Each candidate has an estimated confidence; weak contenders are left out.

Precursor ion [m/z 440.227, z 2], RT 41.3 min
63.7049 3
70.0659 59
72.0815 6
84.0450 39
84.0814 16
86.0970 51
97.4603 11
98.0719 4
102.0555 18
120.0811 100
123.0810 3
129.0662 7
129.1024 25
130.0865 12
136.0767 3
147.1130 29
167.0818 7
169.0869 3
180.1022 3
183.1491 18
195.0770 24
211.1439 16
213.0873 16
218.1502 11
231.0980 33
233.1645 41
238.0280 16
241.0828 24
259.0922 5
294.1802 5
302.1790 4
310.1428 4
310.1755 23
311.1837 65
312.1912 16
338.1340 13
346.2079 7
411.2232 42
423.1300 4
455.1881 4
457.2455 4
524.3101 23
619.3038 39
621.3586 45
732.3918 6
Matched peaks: 147.1130 y(1), 310.1755 y(2), 411.2232 y(3), 524.3101 y(4), 621.3586 y(5), 311.1837 y(5)^2+, 259.0922 b(2), 129.1024 y(1)-18, 130.0865 y(1)-17, 302.1790 y(5)-18^2+, 732.3918 y(6)-18, 241.0828 b(2)-18, 338.1340 b(3)-18, 102.0555 a(1), 231.0980 a(2), 183.1491 int. PL-28, 211.1439 int. PL, 294.1802 int. PLT-18, 312.1912 int. PLT, 70.0659 P immonium, 84.0450 E-18 immonium, 84.0814 K-17 immonium, 86.0970 L/I immonium, 136.0767 Y immonium
Peptide candidates:
#1 EEPLTYK (0.99)
Modified residues: none
Molecular formula: C40H62N8O14
Backbone bonds with an ion: 5 of 6
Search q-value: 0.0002
Protein's organism: Chlamydomonas reinhardtii
Order taken from the database: none

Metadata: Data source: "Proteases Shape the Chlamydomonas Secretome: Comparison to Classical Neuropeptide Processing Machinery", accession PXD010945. Source species: Chlamydomonas reinhardtii. Recorded for this sample: material: soluble secretome of mating gametes; extract: SDS-PAGE gel slice, tryptic digest. Proteins were cut into peptides with trypsin. Instrument of acquisition: Orbitrap Fusion.